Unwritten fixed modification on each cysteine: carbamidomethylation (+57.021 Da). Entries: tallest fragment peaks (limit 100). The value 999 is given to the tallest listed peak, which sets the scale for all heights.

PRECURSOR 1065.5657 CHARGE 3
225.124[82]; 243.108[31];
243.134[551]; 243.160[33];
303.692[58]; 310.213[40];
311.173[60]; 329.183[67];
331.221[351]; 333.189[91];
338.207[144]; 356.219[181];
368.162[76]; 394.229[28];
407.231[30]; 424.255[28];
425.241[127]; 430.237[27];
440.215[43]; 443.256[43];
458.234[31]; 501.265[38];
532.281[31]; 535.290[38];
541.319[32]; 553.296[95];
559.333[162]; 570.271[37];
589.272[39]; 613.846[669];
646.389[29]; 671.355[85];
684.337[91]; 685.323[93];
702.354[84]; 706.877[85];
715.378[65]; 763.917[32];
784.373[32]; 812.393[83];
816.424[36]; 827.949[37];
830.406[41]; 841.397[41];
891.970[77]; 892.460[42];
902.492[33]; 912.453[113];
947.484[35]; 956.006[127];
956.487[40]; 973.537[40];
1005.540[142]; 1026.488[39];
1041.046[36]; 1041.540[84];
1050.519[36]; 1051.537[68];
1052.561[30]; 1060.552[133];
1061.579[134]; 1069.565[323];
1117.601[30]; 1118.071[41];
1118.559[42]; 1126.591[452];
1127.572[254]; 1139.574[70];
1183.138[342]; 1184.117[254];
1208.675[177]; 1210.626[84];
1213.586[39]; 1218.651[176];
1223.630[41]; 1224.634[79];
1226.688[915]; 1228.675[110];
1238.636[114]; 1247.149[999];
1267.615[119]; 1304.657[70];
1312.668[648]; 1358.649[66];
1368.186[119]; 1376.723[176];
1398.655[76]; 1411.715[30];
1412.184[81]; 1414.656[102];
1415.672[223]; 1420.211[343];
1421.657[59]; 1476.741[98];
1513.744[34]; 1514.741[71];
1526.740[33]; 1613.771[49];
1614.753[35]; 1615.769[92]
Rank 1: ELLSQMGALNGAVQEQLADPASAILDIDRR - very high, 99%
Precursor mass error: +11.0 ppm | Cleavages seen: 19 of 29 | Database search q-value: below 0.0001 | Residues the ladder does not order: E1-L2, E15-L17, P20-I24, L25-D26, I27-D28
Peak assignments: {"b2-H2O": 225.12, "int NGA": 243.11, "b2": 243.13, "int LSQ-H2O": 311.17, "int LSQ": 329.18, "y2": 331.22, "b3-H2O": 338.21, "b3": 356.22, "y6^2+": 394.23, "b4-H2O": 425.24, "b4": 443.26, "y4-H2O": 541.32, "b5-H2O": 553.30, "y4": 559.33, "y11^2+": 613.85, "y12^2+": 671.36, "b6-H2O": 684.34, "b6-NH3": 685.32, "b6": 702.35, "y13^2+": 706.88, "b8-H2O": 812.39, "b8": 830.41, "y16^2+": 891.97, "y17-NH3^2+": 947.48, "y17^2+": 956.01, "y18^2+": 1005.54, "y19^2+": 1041.05, "y19^2+ M+1": 1041.54, "y20-H2O^2+": 1060.55, "y20^2+": 1069.57, "y21-H2O^2+": 1117.60, "y21-NH3^2+": 1118.07, "y21^2+": 1126.59, "y22^2+": 1183.14, "y11-H2O": 1208.68, "y23^2+": 1218.65, "y11": 1226.69, "y24-NH3^2+": 1238.64, "y24^2+": 1247.15, "b13-NH3": 1267.62, "y25^2+": 1312.67, "y26-NH3^2+": 1368.19, "y26^2+": 1376.72, "y27-NH3^2+": 1411.72, "y27^2+": 1420.21, "y28^2+": 1476.74}

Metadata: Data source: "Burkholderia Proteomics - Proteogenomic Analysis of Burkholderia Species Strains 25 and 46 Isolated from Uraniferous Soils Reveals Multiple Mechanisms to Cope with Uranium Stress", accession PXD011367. Taxonomy: Burkholderia sp. H5.7(2011). The protease here was trypsin. MS used: Q Exactive.